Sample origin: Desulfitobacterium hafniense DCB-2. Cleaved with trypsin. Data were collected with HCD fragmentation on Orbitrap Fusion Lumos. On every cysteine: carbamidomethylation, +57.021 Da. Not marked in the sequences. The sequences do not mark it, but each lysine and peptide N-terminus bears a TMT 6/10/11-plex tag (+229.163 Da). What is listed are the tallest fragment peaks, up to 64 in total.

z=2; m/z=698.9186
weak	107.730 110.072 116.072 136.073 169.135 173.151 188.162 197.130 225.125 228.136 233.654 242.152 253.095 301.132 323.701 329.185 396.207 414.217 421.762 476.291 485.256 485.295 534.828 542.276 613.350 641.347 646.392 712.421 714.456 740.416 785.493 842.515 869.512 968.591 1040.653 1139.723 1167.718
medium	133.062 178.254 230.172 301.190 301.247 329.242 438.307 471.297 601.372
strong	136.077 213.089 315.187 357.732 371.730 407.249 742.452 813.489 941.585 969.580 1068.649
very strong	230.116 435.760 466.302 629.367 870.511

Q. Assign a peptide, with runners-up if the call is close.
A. VHYLAGVVVPN, probability 0.99

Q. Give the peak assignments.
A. 133.062 y(1) | 230.116 y(2) | 329.185 y(3) | 329.242 b(1) | 466.302 b(2) | 629.367 b(3) | 742.452 b(4) | 813.489 b(5) | 407.249 b(5)(2+) | 870.511 b(6) | 435.760 b(6)(2+) | 969.580 b(7) | 485.295 b(7)(2+) | 1068.649 b(8) | 534.828 b(8)(2+) | 1167.718 b(9) | 213.089 y(2)-17 | 476.291 b(7)-18(2+) | 301.247 a(1) | 438.307 a(2) | 601.372 a(3) | 714.456 a(4) | 785.493 a(5) | 842.515 a(6) | 941.585 a(7) | 1040.653 a(8) | 1139.723 a(9) | 169.135 internal VP-28 | 197.130 internal VP | 228.136 internal AGV | 242.152 internal LAG | 301.132 internal HY | 414.217 internal HYL | 485.256 internal HYLA | 110.072 imm. H | 136.077 imm. Y | 230.172 whole tag